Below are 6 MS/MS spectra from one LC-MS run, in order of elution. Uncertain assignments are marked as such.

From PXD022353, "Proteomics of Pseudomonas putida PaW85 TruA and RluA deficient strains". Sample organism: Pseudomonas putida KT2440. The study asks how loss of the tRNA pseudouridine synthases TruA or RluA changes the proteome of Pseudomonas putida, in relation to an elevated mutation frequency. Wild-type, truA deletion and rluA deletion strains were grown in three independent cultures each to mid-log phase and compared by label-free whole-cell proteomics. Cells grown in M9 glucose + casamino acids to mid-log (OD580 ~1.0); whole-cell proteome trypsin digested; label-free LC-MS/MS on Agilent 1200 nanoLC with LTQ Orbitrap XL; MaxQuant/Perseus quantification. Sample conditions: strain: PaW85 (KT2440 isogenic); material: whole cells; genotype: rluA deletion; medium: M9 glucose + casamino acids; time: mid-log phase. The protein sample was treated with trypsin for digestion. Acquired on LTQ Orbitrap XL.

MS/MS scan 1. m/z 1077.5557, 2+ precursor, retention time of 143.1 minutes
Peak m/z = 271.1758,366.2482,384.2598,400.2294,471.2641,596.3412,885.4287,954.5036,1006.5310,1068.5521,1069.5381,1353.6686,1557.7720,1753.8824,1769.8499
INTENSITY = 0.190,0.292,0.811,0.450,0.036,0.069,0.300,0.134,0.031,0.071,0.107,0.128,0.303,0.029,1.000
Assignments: 271.1758 is b_3, 366.2482 is b_4-H2O, 384.2598 is b_4, 400.2294 is y_4, 471.2641 is y_5, 596.3412 is b_6, 885.4287 is y_18^2, 954.5036 is y_10, 1068.5521 is precursor-NH3^2, 1069.5381 is y_11, 1557.7720 is y_16, 1753.8824 is b_18, 1769.8499 is y_18
Top hit: AAKLPDGFGNLDANGQLAPGAR as its M+1 isotope
Certainty: 0.90
Modifications: none
Intensity explained: 96%
Precursor neutral mass: 2153.097 Da (M+1 peak)

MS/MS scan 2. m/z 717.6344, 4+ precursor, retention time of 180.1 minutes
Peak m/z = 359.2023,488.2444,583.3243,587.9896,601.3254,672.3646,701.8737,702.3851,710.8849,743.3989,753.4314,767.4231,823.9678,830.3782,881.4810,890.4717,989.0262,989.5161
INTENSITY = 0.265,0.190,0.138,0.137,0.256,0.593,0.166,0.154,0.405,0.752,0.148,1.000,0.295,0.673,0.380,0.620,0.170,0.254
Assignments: 359.2023 is y_3, 488.2444 is y_4, 583.3243 is b_10^2, 587.9896 is b_16^3, 601.3254 is y_5, 672.3646 is y_6, 701.8737 is b_13-H2O^2, 710.8849 is b_13^2, 743.3989 is y_7, 767.4231 is b_14^2, 823.9678 is b_15^2, 881.4810 is b_16^2, 890.4717 is y_8, 989.0262 is b_18^2
Top hit: RVLARPGHFMPASLIDSQFAALESPR as its M+1 isotope
Certainty: 0.90
Modifications: none
Intensity explained: 81%
Precursor neutral mass: 2866.508 Da (M+1 peak)

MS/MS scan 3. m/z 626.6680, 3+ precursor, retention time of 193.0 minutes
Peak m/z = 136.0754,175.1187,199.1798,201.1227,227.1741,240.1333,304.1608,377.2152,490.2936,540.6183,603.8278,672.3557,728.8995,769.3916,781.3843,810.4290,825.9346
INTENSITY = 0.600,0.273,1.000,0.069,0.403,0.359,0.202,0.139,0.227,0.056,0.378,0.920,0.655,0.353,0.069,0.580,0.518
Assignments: 136.0754 is immonium Y, 175.1187 is y_1, 201.1227 is int(SL), 240.1333 is b_3-H2O, 304.1608 is y_2, 540.6183 is y_12^3, 603.8278 is y_9^2, 672.3557 is y_10^2, 728.8995 is y_11^2, 810.4290 is y_12^2
Top hit: GSLYLHYIVERLEER as its M+1 isotope
Certainty: 0.75
Not ruled out: GSLYIHYIVERLEER as its M+1 isotope (confidence 0.15)
The sequence fits with Ile and with Leu.
Precursor neutral mass: 1876.982 Da (M+1 peak)

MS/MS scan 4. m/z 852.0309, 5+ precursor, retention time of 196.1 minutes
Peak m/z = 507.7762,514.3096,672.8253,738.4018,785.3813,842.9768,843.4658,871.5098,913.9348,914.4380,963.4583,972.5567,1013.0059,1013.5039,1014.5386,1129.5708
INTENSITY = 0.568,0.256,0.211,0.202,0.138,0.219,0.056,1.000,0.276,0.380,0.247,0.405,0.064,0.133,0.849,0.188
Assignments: 507.7762 is y_9^2, 672.8253 is b_11^2, 785.3813 is b_13^2, 913.9348 is b_15^2, 914.4380 is b_15^2+i, 963.4583 is b_16^2, 1013.0059 is b_17^2, 1013.5039 is y_18-NH3^2, 1014.5386 is y_9, 1129.5708 is y_10
Top hit: RPGLFYWHTDAPQEQVVVSDGKNVTLWDPDLEQATIK as its M+3 isotope
Certainty: 0.50
Not ruled out: RPGLFYWHTDAPQEQVVVSDGKN[Deamidated]VTLWDPDLEQATIK as its M+2 isotope (confidence 0.10)
A deamidated peptide is hard to tell from a heavier isotope of the unmodified one.
Precursor neutral mass: 4255.118 Da (M+3 peak)

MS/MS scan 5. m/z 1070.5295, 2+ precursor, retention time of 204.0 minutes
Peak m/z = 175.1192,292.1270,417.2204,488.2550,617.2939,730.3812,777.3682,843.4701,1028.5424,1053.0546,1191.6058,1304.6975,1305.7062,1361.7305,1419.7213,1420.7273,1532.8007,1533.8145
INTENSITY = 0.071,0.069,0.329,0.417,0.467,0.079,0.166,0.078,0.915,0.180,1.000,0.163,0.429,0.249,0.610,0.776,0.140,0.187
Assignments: 175.1192 is y_1, 292.1270 is b_3, 417.2204 is y_4, 488.2550 is y_5, 617.2939 is y_6, 730.3812 is y_7, 843.4701 is y_8, 1028.5424 is y_10, 1191.6058 is y_11, 1304.6975 is y_12, 1305.7062 is y_12+i, 1419.7213 is y_13, 1420.7273 is y_13+i, 1532.8007 is y_14, 1533.8145 is y_14+i
Top hit: AYGADQLDIYGQLIEAGQGR as its M+2 isotope
Certainty: 0.99
Modifications: none
Intensity explained: 91%
Precursor neutral mass: 2139.044 Da (M+2 peak)

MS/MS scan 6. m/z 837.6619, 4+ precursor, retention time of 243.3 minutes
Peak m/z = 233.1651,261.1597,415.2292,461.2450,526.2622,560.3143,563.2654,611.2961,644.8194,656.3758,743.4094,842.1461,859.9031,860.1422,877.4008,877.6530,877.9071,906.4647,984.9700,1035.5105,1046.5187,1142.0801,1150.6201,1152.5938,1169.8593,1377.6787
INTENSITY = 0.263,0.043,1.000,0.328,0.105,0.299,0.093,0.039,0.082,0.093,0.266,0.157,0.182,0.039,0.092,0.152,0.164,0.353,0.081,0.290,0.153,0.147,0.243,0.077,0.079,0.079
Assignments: 233.1651 is a_2, 261.1597 is b_2, 415.2292 is y_5, 526.2622 is y_6-NH3, 563.2654 is b_5, 656.3758 is y_7, 743.4094 is y_8, 906.4647 is y_9, 984.9700 is y_17^2, 1377.6787 is b_12
Top hit: FIMGNPLIQDTFNTNRWDYLYSLQPGGGK as its M+2 isotope
Certainty: 0.25
Not ruled out: FIMGNPLLQDTFNTNRWDYLYSLQPGGGK as its M+2 isotope (confidence 0.25); FIMGNPLLQDTFNTNRWDYLYSIQPGGGK as its M+2 isotope (confidence 0.25)
The sequence fits with Ile and with Leu.
Precursor neutral mass: 3346.618 Da (M+2 peak)